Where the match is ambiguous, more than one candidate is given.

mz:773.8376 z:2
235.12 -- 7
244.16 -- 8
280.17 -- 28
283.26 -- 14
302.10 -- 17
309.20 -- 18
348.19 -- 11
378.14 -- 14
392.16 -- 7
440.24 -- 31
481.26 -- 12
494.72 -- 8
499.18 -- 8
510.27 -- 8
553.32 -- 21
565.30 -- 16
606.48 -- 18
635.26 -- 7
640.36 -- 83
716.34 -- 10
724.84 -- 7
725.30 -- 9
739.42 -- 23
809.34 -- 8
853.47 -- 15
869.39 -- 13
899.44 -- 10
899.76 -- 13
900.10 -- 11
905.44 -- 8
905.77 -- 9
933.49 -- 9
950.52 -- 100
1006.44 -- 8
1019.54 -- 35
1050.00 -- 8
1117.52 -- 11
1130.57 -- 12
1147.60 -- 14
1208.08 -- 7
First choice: DGEQS(ph)PNVSLMQR(+6)
Certainty: almost certain, 99%
Modifications: phosphorylation on S5 and a heavy SILAC label on R13 | Monoisotopic mass: 1545.6590 Da | Error: +1.1 ppm | Share of listed intensity explained: 60% | Species: Homo sapiens | Neutral mass: 1545.661 Da | Residues whose order the peaks leave open: D1-E3, Q12-R13
Peak identities: y2 = 309.20; y3 = 440.24; y4 = 553.32; y5 = 640.36; y6 = 739.42; y7 = 853.47; y8 = 950.52; y9 = 1117.52; b3 = 302.10; y8-NH3 = 933.49; y9-H3PO4 = 1019.54; y9-H3PO4++ = 510.27; y10-H3PO4 = 1147.60; b5-H3PO4 = 499.18; b8-H3PO4 = 809.34; precursor-H3PO4++ = 724.84

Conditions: Material from Homo sapiens was analysed. The sample: strain: Jurkat (CD22BBz CAR clone) co-incubated with NALM6; material: cells; time: 15 min co-incubation; extract: phosphopeptides (TiO2 and Fe-NTA enrichment); fraction: high pH fraction 5. The proteins were cleaved with trypsin. Acquisition details: instrument Q Exactive HF-X, fragmentation HCD.